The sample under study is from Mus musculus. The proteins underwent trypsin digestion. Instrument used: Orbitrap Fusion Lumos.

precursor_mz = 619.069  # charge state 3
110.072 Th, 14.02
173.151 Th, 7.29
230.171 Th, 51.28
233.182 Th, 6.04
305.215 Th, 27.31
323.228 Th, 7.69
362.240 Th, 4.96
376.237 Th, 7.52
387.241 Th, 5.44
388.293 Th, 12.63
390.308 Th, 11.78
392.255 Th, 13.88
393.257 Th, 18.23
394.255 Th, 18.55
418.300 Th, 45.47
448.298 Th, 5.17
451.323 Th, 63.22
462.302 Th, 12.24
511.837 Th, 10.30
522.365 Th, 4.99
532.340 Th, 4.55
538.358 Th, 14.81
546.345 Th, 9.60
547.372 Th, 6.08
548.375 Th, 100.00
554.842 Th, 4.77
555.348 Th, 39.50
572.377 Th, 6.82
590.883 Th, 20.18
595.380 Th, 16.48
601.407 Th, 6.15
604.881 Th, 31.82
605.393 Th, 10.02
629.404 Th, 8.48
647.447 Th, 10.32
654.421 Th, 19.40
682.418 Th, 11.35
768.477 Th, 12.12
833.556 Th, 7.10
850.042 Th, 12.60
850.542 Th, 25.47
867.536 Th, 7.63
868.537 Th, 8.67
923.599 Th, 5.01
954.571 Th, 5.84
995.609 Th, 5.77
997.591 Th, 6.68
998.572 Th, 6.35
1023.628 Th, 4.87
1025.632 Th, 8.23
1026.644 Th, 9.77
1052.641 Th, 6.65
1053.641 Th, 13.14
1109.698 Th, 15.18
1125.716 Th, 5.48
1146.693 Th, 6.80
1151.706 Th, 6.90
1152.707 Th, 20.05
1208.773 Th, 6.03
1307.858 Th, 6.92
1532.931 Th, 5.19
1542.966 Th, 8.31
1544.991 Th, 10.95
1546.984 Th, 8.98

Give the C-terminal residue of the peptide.
K (lysine).

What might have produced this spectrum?
1. [TMTpro]-GK[TMTpro]EVSVVPK[TMTpro] (firm, 99%)

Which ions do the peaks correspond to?
362.240 -> b1; 451.323 -> y1; 462.302 -> b3++; 511.837 -> b4++; 546.345 -> b5-H2O++; 548.375 -> y2; 555.348 -> b5++; 604.881 -> b6++; 647.447 -> y3; 654.421 -> b7++; 833.556 -> y5; 923.599 -> b3; 1109.698 -> b5; 1208.773 -> b6; 1307.858 -> b7